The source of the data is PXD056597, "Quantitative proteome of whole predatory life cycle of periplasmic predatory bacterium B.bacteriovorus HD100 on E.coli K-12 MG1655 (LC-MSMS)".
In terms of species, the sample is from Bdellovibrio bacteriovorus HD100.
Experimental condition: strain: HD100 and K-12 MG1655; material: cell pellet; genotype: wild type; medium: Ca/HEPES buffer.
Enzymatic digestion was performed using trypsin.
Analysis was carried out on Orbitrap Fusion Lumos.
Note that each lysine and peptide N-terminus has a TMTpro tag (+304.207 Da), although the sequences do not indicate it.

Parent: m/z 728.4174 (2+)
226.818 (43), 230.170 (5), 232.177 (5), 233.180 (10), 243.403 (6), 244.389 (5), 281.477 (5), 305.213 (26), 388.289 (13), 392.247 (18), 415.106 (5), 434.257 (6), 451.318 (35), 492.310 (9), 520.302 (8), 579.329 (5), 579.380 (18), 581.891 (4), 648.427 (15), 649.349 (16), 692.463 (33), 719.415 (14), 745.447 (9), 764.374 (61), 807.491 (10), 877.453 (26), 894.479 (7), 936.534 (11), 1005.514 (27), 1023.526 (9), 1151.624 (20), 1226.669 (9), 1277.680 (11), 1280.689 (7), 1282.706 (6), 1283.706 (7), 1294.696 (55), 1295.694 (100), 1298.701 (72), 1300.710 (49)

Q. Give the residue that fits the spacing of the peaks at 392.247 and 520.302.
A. The two peaks differ by 128.055; this matches glutamine (Q), residue mass 128.059.

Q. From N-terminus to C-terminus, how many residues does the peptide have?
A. Its length is 7 residues.

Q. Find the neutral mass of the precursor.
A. Neutral mass = 2 × (m/z − 1.00728) = 1454.820 Da.

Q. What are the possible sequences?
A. SQEDLQK
Certainty: secure

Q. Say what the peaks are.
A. intact tag = 305.213, b1 = 392.247, y1 = 451.318, a2 = 492.310, b2 = 520.302, y2 = 579.380, b3 = 649.349, y3 = 692.463, parent-H2O++ = 719.415, b4 = 764.374, y4 = 807.491, b5 = 877.453, y5 = 936.534, b6 = 1005.514

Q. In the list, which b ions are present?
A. b1, b2, b3, b4, b5 and b6.

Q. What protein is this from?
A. Lysyl-tRNA synthetase (Bd0702, Q6MPY6), residues 343 to 349.

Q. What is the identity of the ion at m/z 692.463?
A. The ion observed at m/z 692.463 is y3. It represents the last 3 residues (LQK), charge 1+.